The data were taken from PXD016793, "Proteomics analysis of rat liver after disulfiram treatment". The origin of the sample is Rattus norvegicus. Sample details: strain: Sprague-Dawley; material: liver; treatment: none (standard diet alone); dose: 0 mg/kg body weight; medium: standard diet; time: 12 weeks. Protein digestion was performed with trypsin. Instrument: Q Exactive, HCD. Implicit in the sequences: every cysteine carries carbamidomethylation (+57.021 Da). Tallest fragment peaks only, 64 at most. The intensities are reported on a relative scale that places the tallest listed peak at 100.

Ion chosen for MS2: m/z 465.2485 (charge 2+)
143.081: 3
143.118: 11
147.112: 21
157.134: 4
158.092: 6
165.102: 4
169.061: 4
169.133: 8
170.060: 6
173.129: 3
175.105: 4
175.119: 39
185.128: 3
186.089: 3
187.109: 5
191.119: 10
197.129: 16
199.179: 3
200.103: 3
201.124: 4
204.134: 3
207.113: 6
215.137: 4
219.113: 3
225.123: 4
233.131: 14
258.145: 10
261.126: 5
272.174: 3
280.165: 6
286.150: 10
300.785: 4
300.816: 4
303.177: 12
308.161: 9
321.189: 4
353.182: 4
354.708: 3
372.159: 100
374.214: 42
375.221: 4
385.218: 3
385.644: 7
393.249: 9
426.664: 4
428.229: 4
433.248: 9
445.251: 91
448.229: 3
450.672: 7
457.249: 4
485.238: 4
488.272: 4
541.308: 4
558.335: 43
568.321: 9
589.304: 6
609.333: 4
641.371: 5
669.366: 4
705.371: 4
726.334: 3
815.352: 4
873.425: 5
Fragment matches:
143.081 internal AA
157.134 internal IA-28
158.092 y1-17
175.119 y1
185.128 internal IA
197.129 a2
200.103 internal AQ
207.113 b2-18
225.123 b2
233.131 internal IM(ox)-28
261.126 internal IM(ox)
286.150 y2-17
303.177 y2
308.161 b3-64
372.159 b3
374.214 y3
428.229 y4-17
433.248 parent-64^2
445.251 y4
457.249 a4
485.238 b4
541.308 y5-17
558.335 y5
641.371 y6-64
705.371 y6
Top candidate: (pyro)-EIM(ox)IAAQR (75%)
Measured neutral mass: 928.482 Da